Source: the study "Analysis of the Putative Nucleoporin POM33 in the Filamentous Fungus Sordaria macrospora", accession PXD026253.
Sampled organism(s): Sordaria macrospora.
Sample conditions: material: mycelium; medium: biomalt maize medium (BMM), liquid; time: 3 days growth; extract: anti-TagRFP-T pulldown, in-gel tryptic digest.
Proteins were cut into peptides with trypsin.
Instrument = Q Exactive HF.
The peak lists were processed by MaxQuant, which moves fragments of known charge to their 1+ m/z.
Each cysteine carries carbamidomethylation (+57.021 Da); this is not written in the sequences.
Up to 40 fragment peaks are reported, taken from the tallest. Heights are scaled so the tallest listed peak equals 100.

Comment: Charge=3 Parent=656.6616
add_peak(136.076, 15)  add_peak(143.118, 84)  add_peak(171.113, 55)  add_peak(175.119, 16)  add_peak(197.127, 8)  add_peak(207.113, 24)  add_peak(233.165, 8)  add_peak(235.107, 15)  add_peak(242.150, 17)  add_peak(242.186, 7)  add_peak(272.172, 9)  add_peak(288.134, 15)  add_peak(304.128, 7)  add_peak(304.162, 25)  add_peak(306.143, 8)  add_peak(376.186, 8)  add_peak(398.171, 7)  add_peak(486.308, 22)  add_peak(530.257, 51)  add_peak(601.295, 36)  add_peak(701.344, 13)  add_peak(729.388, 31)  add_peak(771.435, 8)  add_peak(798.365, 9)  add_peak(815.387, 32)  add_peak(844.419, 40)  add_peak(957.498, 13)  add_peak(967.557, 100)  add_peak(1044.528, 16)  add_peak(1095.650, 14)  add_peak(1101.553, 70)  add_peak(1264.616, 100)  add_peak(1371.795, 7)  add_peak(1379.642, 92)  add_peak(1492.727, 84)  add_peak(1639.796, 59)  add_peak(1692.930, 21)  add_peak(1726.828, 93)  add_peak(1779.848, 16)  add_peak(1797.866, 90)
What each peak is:
- y1, 175.119
- y2, 304.162
- y4, 530.257
- y5, 601.295
- y6, 729.388
- y7, 844.419
- y8, 957.498
- y9, 1044.528
- y10, 1101.553
- y11, 1264.616
- y12, 1379.642
- y13, 1492.727
- y14, 1639.796
- y15, 1726.828
- y16, 1797.866
- b2, 171.113
- b3, 242.150
- y16-H2O, 1779.848
- a2, 143.118
- int(SF-CO), 207.113
- int(SF), 235.107
- int(ASF-H2O), 288.134
- int(ASF), 306.143
- int(FLD), 376.186
- imm Y, 136.076
Best candidate: GLASFLDYGSIDKAPEER
Confidence: 0.99
Mods: none
Molecular formula: C87H134N22O30
Monoisotopic mass: 1966.9636 Da
Bonds covered: 15 of 17
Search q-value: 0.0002
Protein match: Elongation factor Tu (SMACR_02588, A0A8S8ZRP3)
Residues whose order the peaks leave open: G1-L2, P15-E16